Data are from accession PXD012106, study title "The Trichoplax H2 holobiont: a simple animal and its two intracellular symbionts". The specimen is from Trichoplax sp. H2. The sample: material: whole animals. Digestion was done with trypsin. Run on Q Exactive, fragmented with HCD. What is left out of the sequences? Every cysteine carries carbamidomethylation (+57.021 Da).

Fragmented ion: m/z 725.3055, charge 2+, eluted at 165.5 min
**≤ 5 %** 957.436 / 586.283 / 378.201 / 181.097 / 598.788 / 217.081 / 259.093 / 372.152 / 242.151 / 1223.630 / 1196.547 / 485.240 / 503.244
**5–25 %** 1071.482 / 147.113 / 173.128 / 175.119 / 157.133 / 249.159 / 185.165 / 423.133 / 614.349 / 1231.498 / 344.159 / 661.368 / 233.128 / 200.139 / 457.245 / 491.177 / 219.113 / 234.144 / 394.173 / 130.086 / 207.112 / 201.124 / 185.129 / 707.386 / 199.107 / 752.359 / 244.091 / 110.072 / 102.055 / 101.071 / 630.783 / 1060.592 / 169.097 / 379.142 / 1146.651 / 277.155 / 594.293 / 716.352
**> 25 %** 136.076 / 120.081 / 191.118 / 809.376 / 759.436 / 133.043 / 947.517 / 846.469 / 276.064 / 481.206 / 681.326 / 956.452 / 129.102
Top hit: AFCDFGASISCSK (0.90)
Modifications: only the fixed ones
Formula: C61H92N16O21S2
Backbone bonds with an ion: 11 of 12
Protein match: vitamin-K-epoxide reductase (warfarin-sensitive) (TRIADDRAFT_6927, B3RK09)
Residues: 27-39
Precursor neutral mass: 1448.596 Da
Order not fixed by the main ion series: A1-F2
What each peak is:
147.113,y1
234.144,y2
394.173,y3
481.206,y4
594.293,y5
681.326,y6
752.359,y7
809.376,y8
956.452,y9
1071.482,y10
1231.498,y11
219.113,b2
379.142,b3
129.102,y1-18
130.086,y1-17
191.118,a2
423.133,internal FCD
120.081,imm F
133.043,imm C(cam)
Further peaks fit a co-eluting peptide: EPYLTSPTATITR [z=2] - y1 175.119, y7 759.436, y8 846.469, y9 947.517, y10 1060.592